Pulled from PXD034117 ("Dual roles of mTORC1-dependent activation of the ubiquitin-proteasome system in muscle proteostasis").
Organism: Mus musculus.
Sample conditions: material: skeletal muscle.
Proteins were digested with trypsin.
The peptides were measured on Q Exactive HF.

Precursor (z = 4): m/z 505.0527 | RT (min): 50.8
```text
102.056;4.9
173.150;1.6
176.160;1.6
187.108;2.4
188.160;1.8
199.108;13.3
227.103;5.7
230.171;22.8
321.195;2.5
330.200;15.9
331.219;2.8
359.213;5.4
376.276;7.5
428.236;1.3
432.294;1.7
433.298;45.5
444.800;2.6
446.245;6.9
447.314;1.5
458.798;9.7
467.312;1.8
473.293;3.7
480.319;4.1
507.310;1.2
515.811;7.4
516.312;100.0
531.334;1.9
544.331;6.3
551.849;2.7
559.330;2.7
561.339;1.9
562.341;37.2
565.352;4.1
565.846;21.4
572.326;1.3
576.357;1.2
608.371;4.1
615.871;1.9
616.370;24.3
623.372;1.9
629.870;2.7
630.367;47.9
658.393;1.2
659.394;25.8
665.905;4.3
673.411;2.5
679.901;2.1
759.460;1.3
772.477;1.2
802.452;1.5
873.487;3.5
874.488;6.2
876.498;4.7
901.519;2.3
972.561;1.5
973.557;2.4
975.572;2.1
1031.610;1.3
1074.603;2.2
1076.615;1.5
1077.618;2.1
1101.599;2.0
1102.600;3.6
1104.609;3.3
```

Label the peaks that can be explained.
376.276 [y1 +K(+229.16)] | 433.298 [y2 +G] | 562.341 [y3 +E] | 659.394 [y4 +P] | 330.200 [y4++] | 1101.599 [y8] | 359.213 [b1 +(+229.16)-E] | 446.245 [b2 +S] | 559.330 [b3 +L] | 458.798 [b4++ +K(+229.16)] | 1031.610 [b5 +D] | 516.312 [b5++] | 565.846 [b6++ +V] | 630.367 [b7++ +E] | 679.901 [b8++ +V] | 544.331 [y3-H2O] | 321.195 [y4-H2O++] | 428.236 [b2-H2O] | 507.310 [b5-H2O++] | 331.219 [a1] | 531.334 [a3] | 199.108 [internal-PE-CO] | 227.103 [internal-PE] | 473.293 [internal-K(+229.16)D] | 673.411 [internal-SLK(+229.16)D] | 102.056 [Imm-E] | 230.171 [whole tag]

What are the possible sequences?
(+229.16)-ESLK(+229.16)DVEVPEGK(+229.16)
Confidence: 0.99

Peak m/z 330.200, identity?
The annotation at m/z 330.200 is y4++, which stands for the last 4 residues (PEGK), charge 2+.

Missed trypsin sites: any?
1 (after K4).

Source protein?
Obscurin (Obscn, A2AAJ9), residues 3621 to 3632.